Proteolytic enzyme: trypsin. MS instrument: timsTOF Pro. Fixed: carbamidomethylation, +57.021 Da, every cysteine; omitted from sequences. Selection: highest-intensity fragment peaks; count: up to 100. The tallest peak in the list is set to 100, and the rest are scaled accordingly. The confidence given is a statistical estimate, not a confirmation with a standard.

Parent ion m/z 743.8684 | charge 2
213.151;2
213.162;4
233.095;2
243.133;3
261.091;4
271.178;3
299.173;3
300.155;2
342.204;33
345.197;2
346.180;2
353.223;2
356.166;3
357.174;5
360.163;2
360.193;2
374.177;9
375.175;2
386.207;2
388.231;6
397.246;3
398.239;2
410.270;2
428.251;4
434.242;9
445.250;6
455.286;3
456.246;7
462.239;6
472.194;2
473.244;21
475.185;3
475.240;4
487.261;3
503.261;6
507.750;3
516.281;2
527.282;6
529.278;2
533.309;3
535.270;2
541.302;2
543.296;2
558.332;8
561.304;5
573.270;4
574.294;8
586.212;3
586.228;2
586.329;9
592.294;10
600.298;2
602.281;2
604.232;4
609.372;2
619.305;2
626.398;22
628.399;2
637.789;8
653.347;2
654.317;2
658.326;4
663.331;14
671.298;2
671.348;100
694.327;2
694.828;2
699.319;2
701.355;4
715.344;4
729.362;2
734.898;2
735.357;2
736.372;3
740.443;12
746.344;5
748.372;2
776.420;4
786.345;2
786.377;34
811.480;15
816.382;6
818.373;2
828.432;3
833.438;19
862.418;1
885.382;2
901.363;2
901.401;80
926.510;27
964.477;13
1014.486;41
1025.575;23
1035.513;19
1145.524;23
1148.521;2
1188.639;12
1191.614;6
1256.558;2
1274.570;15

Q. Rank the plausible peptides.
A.
1) VIEMIDDPADNVR [very high]

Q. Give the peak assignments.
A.
b2 213.162
int EM-CO 233.095
int IE 243.133
int EM 261.091
b3 342.204
int IEM-H2O 356.166
int IEM 374.177
y3 388.231
a4 445.250
b4 473.244
int MIDD 475.185
int IEMI 487.261
y4 503.261
y9(2+) 507.750
a5 558.332
y10(2+) 573.270
y5 574.294
b5 586.329
y11(2+) 637.789
y6-NH3 654.317
y6 671.348
y12(2+) 694.327
y12(2+)+i 694.828
b6 701.355
parent-NH3(2+) 735.357
y7 786.377
b7 816.382
y8 901.401
y9 1014.486
y10 1145.524
y11-H2O 1256.558
y11 1274.570
Probable second peptide in the scan: GAGLYVDANPQIIR (2+, m/z 743.91): b4 299.173, b5 462.239, b6 561.304, y5 626.398, y6 740.443, y7 811.480, y8 926.510, y9 1025.575, y10 1188.639